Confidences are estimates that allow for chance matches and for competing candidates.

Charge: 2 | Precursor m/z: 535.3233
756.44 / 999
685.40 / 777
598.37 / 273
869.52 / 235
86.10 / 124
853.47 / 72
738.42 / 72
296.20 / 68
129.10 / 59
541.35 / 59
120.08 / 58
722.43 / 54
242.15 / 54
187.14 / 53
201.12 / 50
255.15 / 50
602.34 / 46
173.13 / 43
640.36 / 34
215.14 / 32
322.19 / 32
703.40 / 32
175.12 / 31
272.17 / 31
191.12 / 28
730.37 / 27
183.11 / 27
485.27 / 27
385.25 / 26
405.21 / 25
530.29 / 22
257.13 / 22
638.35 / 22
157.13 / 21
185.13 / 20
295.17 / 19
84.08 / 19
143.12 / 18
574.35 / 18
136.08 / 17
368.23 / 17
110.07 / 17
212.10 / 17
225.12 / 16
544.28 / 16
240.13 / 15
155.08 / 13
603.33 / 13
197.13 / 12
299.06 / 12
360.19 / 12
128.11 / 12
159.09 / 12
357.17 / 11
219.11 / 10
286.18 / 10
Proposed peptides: {"VTIASGGVLPR": 0.99}
Elemental formula: C47H84N14O14 | Monoisotopic mass: 1068.6291 Da | Mass error: +2.7 ppm | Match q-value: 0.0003 | Neutral mass: 1068.632 Da | Cleavage: one end was not made by the enzyme
Ions assigned: 756.44 -> y8 | 685.40 -> b8 | 598.37 -> y6 | 869.52 -> y9 | 86.10 -> immonium L/I | 738.42 -> y8-H2O | 296.20 -> b3-H2O | 541.35 -> y5 | 187.14 -> internal-TI-CO | 201.12 -> b2 | 255.15 -> y2-NH3 | 173.13 -> a2 | 215.14 -> internal-TI | 175.12 -> y1 | 272.17 -> y2 | 183.11 -> b2-H2O | 385.25 -> y3 | 157.13 -> internal-IA-CO | 185.13 -> internal-IA | 368.23 -> y3-NH3 | 197.13 -> internal-TI-H2O | 286.18 -> internal-TIA

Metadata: The biological material was derived from Mus musculus. Dentaries cleaned, crushed, HCl-demineralised; pellet resuspended in ammonium bicarbonate/DTT/urea, trypsin digested; nano-LC C18 120 min gradient on Q Exactive, DDA top-10, label-free spectral counting. Proteolysis: trypsin. Instrument: Q Exactive.